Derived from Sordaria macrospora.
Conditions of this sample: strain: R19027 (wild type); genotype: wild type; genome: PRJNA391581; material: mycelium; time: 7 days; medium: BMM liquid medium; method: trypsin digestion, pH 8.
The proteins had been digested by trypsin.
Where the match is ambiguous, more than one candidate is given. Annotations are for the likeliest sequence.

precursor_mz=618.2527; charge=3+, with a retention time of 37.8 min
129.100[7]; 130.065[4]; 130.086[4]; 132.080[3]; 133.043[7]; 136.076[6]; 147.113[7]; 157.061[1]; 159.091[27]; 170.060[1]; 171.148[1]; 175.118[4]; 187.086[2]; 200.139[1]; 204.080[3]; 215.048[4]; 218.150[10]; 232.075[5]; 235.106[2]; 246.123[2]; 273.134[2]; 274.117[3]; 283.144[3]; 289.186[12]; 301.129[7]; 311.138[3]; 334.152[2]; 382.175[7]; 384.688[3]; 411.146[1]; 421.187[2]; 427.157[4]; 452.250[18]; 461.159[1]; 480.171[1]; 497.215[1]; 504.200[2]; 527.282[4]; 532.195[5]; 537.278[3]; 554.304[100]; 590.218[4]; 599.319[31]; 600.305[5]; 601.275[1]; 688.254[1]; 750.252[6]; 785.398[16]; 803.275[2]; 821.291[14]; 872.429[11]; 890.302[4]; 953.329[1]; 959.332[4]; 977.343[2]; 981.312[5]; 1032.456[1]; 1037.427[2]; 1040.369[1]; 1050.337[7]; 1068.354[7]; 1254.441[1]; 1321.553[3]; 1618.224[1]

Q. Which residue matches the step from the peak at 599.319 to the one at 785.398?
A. Peak-to-peak difference 186.079; matches tryptophan (W), residue mass 186.079.

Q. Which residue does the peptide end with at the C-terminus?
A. Lysine [K].

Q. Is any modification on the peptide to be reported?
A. Yes, the peptide bears carbamidomethylation on C2 and carbamidomethylation on C8.

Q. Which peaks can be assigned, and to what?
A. y1 +K at 147.113; y2 +A at 218.150; y3 +A at 289.186; y4 +Y at 452.250; y5 +F at 599.319; y6 +W at 785.398; y7 +S at 872.429; y8 +C[Carbamidomethyl] at 1032.456; y11 +SSD at 1321.553; b2 +AC[Carbamidomethyl] at 232.075; b4 +YH at 532.195; b7 +SSD at 821.291; b7++ at 411.146; b8 +C[Carbamidomethyl] at 981.312; b9 +S at 1068.354; b10 +W at 1254.441; y1-NH3 at 130.086; y2-H2O at 200.139; y6-NH3++ at 384.688; b6-H2O at 688.254; b7-H2O at 803.275; b9-H2O at 1050.337; a2 at 204.080; a4 at 504.200; a8 at 953.329; int(YA) at 235.106; int(SW-CO) at 246.123; int(YH-CO) at 273.134; int(SW) at 274.117; int(FY-CO) at 283.144; int(YH) at 301.129; int(FY) at 311.138; int(WF) at 334.152; int(FYA) at 382.175; int(SWF) at 421.187; int(HSSD) at 427.157; int(C[Carbamidomethyl]YH) at 461.159; int(WFY) at 497.215; imm. C(cam) at 133.043; imm. Y at 136.076; imm. W at 159.091

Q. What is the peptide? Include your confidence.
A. AC[Carbamidomethyl]YHSSDC[Carbamidomethyl]SWFYAAK - 99%

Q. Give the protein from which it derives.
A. Uncharacterized protein (SMACR_08587, A0A8S8ZQQ9), residues 38 to 52.

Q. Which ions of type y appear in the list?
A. y1, y2, y3, y4, y5, y6, y7, y8 and y11.

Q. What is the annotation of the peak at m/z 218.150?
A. Identity of m/z 218.150: y2 - the last 2 residues (AK), charge 1+.

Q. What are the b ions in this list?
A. b2, b4, b7, b8, b9 and b10.